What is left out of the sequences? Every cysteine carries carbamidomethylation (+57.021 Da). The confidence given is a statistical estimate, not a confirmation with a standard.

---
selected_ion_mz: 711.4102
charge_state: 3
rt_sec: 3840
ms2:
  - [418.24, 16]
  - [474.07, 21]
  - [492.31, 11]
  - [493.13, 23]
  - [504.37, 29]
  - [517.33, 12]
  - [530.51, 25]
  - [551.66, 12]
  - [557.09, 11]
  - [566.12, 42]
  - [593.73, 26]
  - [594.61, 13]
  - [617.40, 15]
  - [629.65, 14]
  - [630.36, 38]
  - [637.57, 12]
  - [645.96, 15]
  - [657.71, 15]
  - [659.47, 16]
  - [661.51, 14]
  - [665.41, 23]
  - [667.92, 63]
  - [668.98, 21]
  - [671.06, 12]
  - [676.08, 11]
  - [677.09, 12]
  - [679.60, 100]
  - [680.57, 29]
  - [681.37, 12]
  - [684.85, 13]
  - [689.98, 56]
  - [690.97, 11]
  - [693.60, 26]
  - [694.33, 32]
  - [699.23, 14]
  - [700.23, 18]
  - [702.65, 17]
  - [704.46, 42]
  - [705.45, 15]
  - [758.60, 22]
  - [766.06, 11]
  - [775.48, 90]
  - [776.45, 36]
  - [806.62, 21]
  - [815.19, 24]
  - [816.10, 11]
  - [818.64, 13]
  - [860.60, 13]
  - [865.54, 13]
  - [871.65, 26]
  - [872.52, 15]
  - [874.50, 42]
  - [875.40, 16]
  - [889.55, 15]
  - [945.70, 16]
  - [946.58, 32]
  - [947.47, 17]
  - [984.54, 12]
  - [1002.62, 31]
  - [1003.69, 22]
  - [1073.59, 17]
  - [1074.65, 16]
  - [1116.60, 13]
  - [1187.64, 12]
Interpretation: IQAKDHPGVLAQVASILSER
Estimated confidence: 0.99
Modifications: none
Calculated monoisotopic mass: 2131.1750 Da
Precursor error: +15.8 ppm
Bond coverage: 9 of 19
Order not shown by the fragments: I1-V9, S18-R20
Fragment ions: 504.37 = y4 | 530.51 = b10++ | 566.12 = b11++ | 617.40 = y5 | 665.41 = a6 | 679.60 = b13++ | 704.46 = y6 | 705.45 = y6 isotope | 758.60 = b15++ | 775.48 = y7 | 776.45 = y7 isotope | 815.19 = b16++ | 871.65 = b17++ | 874.50 = y8 | 875.40 = y8 isotope | 946.58 = b9 | 947.47 = b9 isotope | 1002.62 = y9 | 1003.69 = y9 isotope | 1073.59 = y10

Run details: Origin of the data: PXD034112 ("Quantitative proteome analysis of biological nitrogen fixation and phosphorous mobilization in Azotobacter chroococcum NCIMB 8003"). The sample: organism: Azotobacter chroococcum; strain: NCIMB 8003; material: cells. Digestion was done with trypsin. Run on Orbitrap Fusion, fragmented with CID. Fragment tolerance: 0.5 m/z.